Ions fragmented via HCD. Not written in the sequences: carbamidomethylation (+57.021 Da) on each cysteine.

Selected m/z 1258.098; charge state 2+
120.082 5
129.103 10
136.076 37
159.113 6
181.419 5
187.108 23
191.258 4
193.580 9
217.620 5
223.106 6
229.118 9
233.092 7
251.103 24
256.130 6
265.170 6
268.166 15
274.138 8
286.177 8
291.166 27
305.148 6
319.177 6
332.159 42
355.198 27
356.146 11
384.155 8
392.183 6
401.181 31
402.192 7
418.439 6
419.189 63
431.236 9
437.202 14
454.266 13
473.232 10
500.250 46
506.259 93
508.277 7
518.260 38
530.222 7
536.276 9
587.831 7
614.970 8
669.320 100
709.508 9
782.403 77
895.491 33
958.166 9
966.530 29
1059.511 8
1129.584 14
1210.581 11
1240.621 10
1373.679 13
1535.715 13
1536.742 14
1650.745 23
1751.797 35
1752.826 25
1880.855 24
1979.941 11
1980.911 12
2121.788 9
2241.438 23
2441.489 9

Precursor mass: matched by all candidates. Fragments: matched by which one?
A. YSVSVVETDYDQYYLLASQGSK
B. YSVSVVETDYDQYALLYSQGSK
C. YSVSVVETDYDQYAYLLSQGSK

B, that is, YSVSVVETDYDQYALLYSQGSK.

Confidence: secure
Peak assignments: y6 = 669.320, y5 = 506.259, y7 = 782.403, b4-18 = 419.189, b3-18 = 332.159, b5-18 = 518.260, Imm-Y = 136.076, y15 = 1751.797, y8 = 895.491, y9 = 966.530, y3 = 291.166, y16 = 1880.855, b2 = 251.103, y14 = 1650.745, internal SV = 187.108, internal VSV-18 = 268.166, b4 = 437.202, y10 = 1129.584, y13 = 1535.715, y17 = 1979.941, y11-17 = 1240.621, y1-18 = 129.103, b5 = 536.276, internal VE = 229.118, internal VSV = 286.177, y3-17 = 274.138, b2-18 = 233.092, a5 = 508.277, y4-17 = 402.192, a2 = 223.106, internal SV-28 = 159.113